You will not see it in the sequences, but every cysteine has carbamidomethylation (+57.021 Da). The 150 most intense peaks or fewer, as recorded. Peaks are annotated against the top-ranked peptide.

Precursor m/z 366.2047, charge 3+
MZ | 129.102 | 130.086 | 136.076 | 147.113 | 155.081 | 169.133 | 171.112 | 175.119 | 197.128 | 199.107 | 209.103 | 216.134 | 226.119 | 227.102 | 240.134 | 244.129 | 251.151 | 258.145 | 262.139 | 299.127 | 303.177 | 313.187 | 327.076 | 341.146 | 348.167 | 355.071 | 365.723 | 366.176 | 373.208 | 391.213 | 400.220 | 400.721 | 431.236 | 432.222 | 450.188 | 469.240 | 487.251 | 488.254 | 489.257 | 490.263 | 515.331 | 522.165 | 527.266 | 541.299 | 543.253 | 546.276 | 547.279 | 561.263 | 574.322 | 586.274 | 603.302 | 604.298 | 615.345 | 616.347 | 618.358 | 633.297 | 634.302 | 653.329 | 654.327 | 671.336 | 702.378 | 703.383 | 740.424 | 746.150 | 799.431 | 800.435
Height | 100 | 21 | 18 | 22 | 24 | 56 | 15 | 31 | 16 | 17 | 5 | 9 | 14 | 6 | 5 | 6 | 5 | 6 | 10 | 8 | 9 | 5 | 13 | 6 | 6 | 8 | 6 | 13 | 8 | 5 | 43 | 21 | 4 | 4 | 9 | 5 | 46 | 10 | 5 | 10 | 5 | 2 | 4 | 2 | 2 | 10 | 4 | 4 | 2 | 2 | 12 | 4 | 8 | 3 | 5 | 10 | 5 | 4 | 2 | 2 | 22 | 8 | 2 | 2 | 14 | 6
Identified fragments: 129.10 = y1-H2O+, 130.09 = y1-NH3+, 147.11 = y1+, 171.11 = a2+, 199.11 = b2+, 244.13 = y4++, 262.14 = y2+, 313.19 = internal PSK, 341.15 = internal PQD, 391.21 = y7-H2O++, 400.22 = y7++, 400.72 = y7++ isotope, 469.24 = y4-H2O+, 487.25 = y4+, 488.25 = y4+ isotope, 489.26 = y4+ 2nd isotope, 615.35 = y5+, 616.35 = y5+ isotope, 653.33 = internal PSKPQD, 654.33 = internal PSKPQD isotope, 702.38 = y6+, 703.38 = y6+ isotope, 799.43 = y7+, 800.44 = y7+ isotope
Peptide call: TPVPSKPQDK 99%
Modifications: none | Formula: C48H81N13O16 | Mass error: -0.1 ppm | Explained intensity: 52% | Bonds covered: 7 of 9 | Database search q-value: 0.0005 | Protein match: Coiled-coil domain-containing protein 97 (CCDC97, Q96F63) | Taxon: Homo sapiens | Neutral mass: 1095.592 Da | Order taken from the database: T1-P2, P7-Q8

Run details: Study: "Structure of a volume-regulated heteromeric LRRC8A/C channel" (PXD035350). Species in the dataset: Homo sapiens and Mus musculus. Proteolysis: trypsin. Data acquired on Orbitrap Exploris 480.